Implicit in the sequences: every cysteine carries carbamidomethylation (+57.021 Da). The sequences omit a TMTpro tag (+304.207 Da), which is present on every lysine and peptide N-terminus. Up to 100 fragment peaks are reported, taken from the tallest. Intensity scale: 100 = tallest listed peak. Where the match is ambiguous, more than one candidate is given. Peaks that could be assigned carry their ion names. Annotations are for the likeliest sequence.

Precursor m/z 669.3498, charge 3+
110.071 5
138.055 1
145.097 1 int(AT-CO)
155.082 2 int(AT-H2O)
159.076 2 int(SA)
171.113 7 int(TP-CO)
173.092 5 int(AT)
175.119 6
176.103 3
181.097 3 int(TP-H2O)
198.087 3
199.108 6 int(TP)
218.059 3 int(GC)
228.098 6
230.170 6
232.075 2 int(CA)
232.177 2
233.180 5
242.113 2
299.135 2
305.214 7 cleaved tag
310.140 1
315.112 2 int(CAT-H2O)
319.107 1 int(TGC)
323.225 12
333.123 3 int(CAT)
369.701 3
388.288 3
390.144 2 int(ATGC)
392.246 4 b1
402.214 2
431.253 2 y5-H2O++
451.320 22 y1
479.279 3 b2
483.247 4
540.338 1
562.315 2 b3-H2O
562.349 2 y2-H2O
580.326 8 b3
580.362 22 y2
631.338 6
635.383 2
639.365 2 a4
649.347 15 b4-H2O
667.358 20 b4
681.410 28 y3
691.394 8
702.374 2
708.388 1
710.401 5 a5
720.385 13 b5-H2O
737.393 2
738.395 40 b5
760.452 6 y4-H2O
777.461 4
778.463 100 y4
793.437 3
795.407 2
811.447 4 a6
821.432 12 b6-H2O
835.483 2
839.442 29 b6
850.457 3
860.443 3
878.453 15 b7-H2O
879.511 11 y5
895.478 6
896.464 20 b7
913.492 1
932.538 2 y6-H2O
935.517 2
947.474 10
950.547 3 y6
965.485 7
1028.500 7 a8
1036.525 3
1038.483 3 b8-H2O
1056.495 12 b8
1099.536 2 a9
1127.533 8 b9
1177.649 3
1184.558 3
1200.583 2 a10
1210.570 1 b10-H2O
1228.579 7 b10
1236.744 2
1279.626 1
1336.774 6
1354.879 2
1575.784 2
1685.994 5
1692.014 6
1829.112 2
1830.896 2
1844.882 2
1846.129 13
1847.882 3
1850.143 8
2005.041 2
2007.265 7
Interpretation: SSTSATGCATPTEK
Conf.: confident, 99%
Modified residues: only the fixed ones; Formula: C70[13C]14H142N18[15N]4O31S; Explained intensity: 70%; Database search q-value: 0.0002; Measured neutral mass: 2005.028 Da

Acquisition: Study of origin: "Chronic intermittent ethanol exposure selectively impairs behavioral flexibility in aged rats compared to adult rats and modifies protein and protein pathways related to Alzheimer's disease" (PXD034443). Sample species: Rattus norvegicus. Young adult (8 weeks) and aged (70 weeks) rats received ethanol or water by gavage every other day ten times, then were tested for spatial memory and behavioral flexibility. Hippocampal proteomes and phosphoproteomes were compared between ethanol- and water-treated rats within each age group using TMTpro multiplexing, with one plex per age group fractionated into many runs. The sample: material: hippocampus; time: aged (70 weeks old at start); tmt mix: ethanol gavage and water gavage rats; fraction: 21. The digest was prepared with trypsin. The spectra were recorded on Q Exactive HF.